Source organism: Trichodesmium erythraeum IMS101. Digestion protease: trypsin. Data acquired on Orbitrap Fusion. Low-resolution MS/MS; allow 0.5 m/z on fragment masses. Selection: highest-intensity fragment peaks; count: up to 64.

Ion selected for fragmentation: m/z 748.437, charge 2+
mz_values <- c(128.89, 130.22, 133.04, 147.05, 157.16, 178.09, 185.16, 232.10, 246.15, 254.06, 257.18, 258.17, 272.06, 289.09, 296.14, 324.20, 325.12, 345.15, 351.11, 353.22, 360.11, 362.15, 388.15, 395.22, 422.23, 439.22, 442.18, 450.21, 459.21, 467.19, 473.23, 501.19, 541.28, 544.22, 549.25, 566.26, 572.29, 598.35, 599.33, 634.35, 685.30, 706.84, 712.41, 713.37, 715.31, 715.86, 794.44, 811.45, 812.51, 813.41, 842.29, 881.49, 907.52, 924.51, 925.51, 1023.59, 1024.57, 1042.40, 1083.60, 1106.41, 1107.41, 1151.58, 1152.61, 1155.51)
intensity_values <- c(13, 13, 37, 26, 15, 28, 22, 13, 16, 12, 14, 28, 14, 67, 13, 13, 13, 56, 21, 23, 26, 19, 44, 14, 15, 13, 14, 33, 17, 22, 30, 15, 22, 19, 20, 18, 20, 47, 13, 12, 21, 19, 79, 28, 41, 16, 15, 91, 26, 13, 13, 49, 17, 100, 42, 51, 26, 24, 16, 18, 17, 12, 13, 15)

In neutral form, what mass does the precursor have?
1494.859 Da, the result of (m/z minus 1.00728) times 2.

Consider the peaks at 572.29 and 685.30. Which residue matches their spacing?
Difference 113.01, in line with leucine or isoleucine (L/I) (residue mass 113.08).

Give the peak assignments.
y1 (147.05), a2 (157.16), b2 (185.16), y2 (246.15), b3 or y3 (345.15), b4 (473.23), y5 (541.28), a5 (544.22), b5 (572.29), y6 (598.35), y6 isotope (599.33), b6 (685.30), y7 (712.41), y7 isotope (713.37), y8-NH3 (794.44), y8 (811.45), y8 isotope (812.51), y9-NH3 (907.52), y9 (924.51), y9 isotope (925.51), y10 (1023.59), y10 isotope (1024.57), b11 or y11 (1151.58)

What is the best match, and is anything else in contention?
LAC[Carbamidomethyl]QVLVNGPVVVK, probability 99%

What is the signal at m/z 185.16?
m/z 185.16 is due to b2, that is, the first 2 residues (LA), charge 1+.